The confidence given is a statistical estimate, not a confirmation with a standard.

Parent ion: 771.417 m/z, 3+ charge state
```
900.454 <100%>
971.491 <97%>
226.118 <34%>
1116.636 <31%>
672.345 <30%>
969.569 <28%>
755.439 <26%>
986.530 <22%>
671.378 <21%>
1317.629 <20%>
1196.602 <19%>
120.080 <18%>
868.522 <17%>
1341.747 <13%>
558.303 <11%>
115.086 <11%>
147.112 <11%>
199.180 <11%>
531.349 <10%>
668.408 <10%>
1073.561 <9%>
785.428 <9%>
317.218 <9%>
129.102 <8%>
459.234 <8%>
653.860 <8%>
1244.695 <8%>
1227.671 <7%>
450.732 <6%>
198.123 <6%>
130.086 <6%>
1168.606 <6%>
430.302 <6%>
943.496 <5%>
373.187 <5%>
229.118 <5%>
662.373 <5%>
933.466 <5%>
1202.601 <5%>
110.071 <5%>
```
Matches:
- [+26.0157]-RFEVNLDAPQFTLSHTIGLK 0.80
- another sequence or form 0.20
Peak assignments:
imm. H: 110.071
imm. F: 120.080
y1-H2O: 129.102
y1-NH3: 130.086
y1: 147.112
int. PQ-CO: 198.123
int. PQ: 226.118
int. EV: 229.118
y3: 317.218
int. PQF: 373.187
y4: 430.302
b7 2+: 450.732
b3: 459.234
y5: 531.349
b4: 558.303
y12-H2O 2+: 662.373
y6: 668.408
y12 2+: 671.378
b5: 672.345
y7: 755.439
b6: 785.428
y8: 868.522
b7: 900.454
b16-NH3 2+: 933.466
a8: 943.496
y9: 969.569
b8: 971.491
y10: 1116.636
a10: 1168.606
b10: 1196.602
y11-NH3: 1227.671
y11: 1244.695
y12: 1341.747

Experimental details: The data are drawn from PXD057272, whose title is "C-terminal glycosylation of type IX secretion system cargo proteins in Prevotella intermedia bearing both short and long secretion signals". The sample was obtained from Prevotella intermedia ATCC 25611 = DSM 20706. Proteolysis was carried out with trypsin. These spectra were measured on Orbitrap Fusion Lumos.